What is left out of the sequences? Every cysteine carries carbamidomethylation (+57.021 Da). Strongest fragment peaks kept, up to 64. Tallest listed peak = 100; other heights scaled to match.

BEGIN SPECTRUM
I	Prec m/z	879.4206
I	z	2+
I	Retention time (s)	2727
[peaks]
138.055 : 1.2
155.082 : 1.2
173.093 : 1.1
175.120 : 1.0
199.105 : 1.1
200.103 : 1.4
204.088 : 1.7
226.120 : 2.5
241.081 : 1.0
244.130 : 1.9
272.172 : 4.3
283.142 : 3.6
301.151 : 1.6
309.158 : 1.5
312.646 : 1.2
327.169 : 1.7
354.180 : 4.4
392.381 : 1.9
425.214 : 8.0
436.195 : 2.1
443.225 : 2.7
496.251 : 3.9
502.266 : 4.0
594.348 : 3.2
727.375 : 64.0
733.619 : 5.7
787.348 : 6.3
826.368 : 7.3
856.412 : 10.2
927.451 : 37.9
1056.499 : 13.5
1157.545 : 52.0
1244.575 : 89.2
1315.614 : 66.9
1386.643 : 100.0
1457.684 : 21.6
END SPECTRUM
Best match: GAATAAASTEAEPQTEPR
P(correct): 99%
Formula: C71H116N22O30; Calculated monoisotopic mass: 1756.8228 Da; Precursor error: +2.2 ppm; Backbone bonds with an ion: 13 of 17; From protein: Cytoplasmic dynein intermediate chain (TGRH88_066130, A0A7J6JW87); Position in protein: 208-225; Neutral mass: 1756.827 Da
Interpreted peaks:
| m/z | ion |
|---|---|
| 175.120 | y1 |
| 272.172 | y2 |
| 502.266 | y4 |
| 727.375 | y6 |
| 856.412 | y7 |
| 927.451 | y8 |
| 1056.499 | y9 |
| 1157.545 | y10 |
| 1244.575 | y11 |
| 1315.614 | y12 |
| 1386.643 | y13 |
| 1457.684 | y14 |
| 200.103 | b3 |
| 301.151 | b4 |
| 443.225 | b6 |
| 283.142 | b4-H2O |
| 354.180 | b5-H2O |
| 425.214 | b6-H2O |
| 496.251 | b7-H2O |
| 155.082 | AT-H2O internal |
| 173.093 | AT internal |
| 226.120 | PQ internal |
| 244.130 | AAT internal |
| 309.158 | PQT-H2O internal |
| 327.169 | PQT internal |

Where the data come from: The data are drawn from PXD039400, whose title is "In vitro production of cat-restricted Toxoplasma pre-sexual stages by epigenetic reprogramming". Species in the dataset: Homo sapiens and Toxoplasma gondii RH. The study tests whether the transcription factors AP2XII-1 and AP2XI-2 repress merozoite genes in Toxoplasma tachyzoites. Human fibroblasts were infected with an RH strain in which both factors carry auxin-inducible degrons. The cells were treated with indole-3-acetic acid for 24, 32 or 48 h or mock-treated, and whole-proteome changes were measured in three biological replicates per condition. Sample conditions: strain: RH AP2XII-1 mAID / AP2XI-2 mAID; material: infected human foreskin fibroblast cells; genotype: AP2XII-1 and AP2XI-2 conditional double knockdown (auxin-inducible degron); treatment: indole-3-acetic acid (AP2 depletion); time: 48 h; medium: DMEM with 10% fetal bovine serum. Protein digestion was performed with trypsin. The measurements were made on Q Exactive HF.